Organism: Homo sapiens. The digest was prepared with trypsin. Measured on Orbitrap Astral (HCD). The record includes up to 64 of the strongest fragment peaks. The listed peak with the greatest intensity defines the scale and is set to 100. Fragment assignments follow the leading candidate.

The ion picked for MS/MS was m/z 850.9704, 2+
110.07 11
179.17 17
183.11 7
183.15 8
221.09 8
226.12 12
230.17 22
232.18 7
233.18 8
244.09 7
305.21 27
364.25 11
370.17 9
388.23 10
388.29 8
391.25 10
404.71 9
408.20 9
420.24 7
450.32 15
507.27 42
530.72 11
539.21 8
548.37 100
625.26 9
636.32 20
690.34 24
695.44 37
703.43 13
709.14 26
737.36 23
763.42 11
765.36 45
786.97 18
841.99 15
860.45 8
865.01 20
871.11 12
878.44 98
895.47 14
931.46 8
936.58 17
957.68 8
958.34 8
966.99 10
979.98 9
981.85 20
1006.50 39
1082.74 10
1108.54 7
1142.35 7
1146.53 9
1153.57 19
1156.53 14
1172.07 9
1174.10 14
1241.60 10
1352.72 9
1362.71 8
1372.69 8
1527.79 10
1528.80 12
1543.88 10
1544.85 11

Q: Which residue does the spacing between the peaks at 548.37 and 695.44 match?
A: Measured gap 147.07 versus residue mass 147.07: a match to phenylalanine (F).

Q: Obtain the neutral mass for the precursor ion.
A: 1699.926 Da, obtained as 2 × (m/z − 1.00728).

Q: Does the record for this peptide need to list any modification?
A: Yes, specifically a TMTpro tag on the N-terminus and a TMTpro tag on K9.

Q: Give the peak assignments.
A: 548.37 y2, 878.44 b5, 765.36 b4, 507.27 b2, 1006.50 b6, 695.44 y3, 305.21 intact tag, 737.36 a4, 636.32 b3, 1153.57 b7, 936.58 y5, 364.25 a1

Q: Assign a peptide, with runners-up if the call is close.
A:
* (+304.21)-SDEELQFPK(+304.21) | 0.99

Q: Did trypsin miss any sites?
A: None were missed.

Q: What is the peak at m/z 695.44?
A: m/z: 695.44 | Ion: y3 | Description: the last 3 residues (FPK), charge 1+

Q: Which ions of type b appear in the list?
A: b2, b3, b4, b5, b6 and b7.